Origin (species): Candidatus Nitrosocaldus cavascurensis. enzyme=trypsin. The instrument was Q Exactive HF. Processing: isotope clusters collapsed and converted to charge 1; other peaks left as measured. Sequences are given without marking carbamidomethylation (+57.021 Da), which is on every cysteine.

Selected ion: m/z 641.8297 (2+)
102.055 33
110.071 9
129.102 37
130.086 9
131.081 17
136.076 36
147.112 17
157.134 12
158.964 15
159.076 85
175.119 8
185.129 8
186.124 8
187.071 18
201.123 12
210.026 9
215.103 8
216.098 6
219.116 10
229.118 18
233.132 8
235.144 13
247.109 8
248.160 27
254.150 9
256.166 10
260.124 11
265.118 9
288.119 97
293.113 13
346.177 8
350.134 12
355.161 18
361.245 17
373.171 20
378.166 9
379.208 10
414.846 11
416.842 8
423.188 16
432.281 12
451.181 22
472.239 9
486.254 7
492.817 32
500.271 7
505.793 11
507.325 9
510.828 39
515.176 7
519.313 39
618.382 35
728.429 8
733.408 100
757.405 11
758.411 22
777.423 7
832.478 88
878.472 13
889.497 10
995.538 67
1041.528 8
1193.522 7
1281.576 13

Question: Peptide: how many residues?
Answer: A total of 12 residues.

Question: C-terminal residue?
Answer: Lysine, K.

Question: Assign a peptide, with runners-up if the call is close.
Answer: TGEYVDVSAITK
Estimated probability: 99%

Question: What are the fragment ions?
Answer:
E immonium	102.055
y1-H2O	129.102
y1-NH3	130.086
a2	131.081
Y immonium	136.076
y1	147.112
int. AI-CO	157.134
b2	159.076
int. AI	185.129
int. GE	187.071
int. VD	215.103
y2	248.160
a3	260.124
int. EY-CO	265.118
b3	288.119
int. EY	293.113
int. GEY	350.134
y3	361.245
int. DVSA	373.171
int. YVD	378.166
a4	423.188
y4	432.281
b4	451.181
y5	519.313
y6	618.382
y7	733.408
y8	832.478
y9	995.538